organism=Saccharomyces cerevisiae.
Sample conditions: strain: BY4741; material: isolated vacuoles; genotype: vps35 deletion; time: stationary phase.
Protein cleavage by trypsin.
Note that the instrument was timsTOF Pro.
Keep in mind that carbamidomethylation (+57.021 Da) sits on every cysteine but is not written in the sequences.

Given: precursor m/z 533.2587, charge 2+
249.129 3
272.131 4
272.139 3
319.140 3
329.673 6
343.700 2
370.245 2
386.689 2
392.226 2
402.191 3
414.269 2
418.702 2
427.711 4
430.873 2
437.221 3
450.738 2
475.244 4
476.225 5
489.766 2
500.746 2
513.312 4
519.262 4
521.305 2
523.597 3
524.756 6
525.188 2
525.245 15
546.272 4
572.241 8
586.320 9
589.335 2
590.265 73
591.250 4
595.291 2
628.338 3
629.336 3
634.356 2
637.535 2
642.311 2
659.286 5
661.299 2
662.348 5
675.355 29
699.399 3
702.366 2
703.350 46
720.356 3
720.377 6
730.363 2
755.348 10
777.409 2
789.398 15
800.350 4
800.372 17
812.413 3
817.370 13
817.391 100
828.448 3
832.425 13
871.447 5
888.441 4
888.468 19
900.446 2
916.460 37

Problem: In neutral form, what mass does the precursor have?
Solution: 1064.503 Da, from (m/z − 1.00728) × 2.

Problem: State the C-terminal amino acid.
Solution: Methionine, written M.

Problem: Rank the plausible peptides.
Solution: DRFGNLNVM, 99%

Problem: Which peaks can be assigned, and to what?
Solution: 249.129: y2 | 272.139: b2 | 319.140: FGN internal | 476.225: b4 | 590.265: b5 | 675.355: a6 | 703.350: b6 | 789.398: a7 | 800.372: b7-NH3 | 817.391: b7 | 888.468: a8 | 916.460: b8

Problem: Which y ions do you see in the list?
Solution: y2.

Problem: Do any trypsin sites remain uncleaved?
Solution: 1, namely after R2.